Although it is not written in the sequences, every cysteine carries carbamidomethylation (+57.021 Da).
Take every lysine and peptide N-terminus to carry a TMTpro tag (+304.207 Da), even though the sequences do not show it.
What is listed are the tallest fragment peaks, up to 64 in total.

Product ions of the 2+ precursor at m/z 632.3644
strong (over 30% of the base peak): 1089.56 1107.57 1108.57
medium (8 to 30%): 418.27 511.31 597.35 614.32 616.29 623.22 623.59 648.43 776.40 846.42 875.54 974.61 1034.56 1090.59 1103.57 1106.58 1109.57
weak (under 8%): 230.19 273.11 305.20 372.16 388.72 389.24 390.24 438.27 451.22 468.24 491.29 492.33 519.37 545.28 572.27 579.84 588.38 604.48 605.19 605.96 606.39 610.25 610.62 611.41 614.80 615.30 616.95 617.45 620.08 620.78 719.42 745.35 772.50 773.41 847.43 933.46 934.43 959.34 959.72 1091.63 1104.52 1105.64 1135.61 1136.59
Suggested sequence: LTEAGVVDR
Est. probability: 0.99
Precursor error: -1.0 ppm
Matched intensity: 38%
Cleavages seen: 8 of 8
Protein: O-methyltransferase (KY5_8024, A0A291QN97)
Organism: Streptomyces formicae
Neutral mass: 1262.714 Da
Residues the ladder does not order: none
Peak assignments:
  389.24 y3+
  545.28 y5+
  616.29 y6+
  745.35 y7+
  846.42 y8+
  418.27 b1+
  519.37 b2+
  648.43 b3+
  719.42 b4+
  776.40 b5+
  875.54 b6+
  974.61 b7+
  1089.56 b8+
  372.16 y3-NH3+
  390.24 a1+
  491.29 a2+
  623.59 precursor-H2O++
  847.43 y8+ iso1
  1090.59 b8+ iso1

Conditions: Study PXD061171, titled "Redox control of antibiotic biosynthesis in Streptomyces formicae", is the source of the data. Species of origin: Streptomyces formicae. Recorded for this sample: material: whole-cell biomass; medium: SFM agar; time: 5 days growth. The proteins had been digested by trypsin. Measured on Orbitrap Eclipse (CID). Expect fragment mass errors of up to 0.5 m/z.